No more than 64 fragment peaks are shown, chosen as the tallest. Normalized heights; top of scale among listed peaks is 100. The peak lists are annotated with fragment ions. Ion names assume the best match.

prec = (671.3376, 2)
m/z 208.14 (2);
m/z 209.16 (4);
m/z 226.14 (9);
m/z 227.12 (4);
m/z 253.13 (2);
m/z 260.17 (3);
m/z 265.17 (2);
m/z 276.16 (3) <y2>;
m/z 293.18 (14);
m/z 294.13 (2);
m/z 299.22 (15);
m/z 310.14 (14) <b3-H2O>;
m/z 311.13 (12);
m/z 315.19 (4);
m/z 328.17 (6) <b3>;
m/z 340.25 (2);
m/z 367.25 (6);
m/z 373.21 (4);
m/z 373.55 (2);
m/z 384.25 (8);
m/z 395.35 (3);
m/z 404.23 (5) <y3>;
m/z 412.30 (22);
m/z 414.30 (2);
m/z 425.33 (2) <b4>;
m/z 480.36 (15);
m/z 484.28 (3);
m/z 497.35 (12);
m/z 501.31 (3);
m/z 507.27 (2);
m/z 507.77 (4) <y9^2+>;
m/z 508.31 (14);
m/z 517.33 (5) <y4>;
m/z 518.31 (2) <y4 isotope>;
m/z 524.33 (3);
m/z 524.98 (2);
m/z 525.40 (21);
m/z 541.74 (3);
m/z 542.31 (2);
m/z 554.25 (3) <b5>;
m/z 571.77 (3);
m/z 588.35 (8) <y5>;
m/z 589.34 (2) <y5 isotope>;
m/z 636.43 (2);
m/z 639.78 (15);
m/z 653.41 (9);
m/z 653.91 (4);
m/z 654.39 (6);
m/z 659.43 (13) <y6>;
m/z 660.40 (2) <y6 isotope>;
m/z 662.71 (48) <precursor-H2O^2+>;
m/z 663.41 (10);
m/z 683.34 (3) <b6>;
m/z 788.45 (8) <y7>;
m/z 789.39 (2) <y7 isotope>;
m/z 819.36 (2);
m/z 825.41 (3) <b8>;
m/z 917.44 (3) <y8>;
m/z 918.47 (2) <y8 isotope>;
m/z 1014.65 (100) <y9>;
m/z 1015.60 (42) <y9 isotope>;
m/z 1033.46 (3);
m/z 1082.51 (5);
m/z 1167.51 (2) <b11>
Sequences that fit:
1) (+27.99)-GNKPEEAALQTR, probability 0.75
Measured neutral mass: 1340.661 Da

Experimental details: Taxonomy: Prymnesium parvum. Sample conditions: strain: 12B1; material: lyophilized cell pellet; extract: tryptic peptides (urea/SDS lysate). The protease used was trypsin. The peptide ions were fragmented by CID; the mass spectrometer was Orbitrap Fusion. Low-resolution MS/MS; allow 0.5 m/z on fragment masses.